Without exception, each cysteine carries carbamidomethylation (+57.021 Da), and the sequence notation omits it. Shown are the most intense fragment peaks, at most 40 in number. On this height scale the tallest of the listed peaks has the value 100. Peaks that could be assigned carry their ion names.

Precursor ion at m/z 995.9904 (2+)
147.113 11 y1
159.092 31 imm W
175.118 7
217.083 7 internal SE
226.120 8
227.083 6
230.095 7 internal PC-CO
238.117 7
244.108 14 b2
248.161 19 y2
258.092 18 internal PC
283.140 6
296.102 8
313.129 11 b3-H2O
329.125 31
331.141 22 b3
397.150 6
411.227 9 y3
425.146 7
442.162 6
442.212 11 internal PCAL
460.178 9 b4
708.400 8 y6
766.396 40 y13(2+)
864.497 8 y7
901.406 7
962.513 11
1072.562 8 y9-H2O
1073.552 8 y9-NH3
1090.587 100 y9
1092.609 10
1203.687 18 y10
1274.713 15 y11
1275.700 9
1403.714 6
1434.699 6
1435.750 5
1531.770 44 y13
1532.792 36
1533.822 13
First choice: WGSEPCALPERPSLYTK
ID confidence: almost certain
Mods: only the fixed ones
Chemical formula: C89H135N23O27S
Calculated monoisotopic mass: 1989.9618 Da
Error: +2.2 ppm
Explained intensity: 68%
Bonds covered: 11 of 16
From protein: Prostate-specific antigen (KLK3, P07288)
Cleavage: one end was not made by the enzyme

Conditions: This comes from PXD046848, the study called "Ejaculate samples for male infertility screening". Sample species: Homo sapiens. For digestion, trypsin was used. The peptides were measured on Q Exactive HF.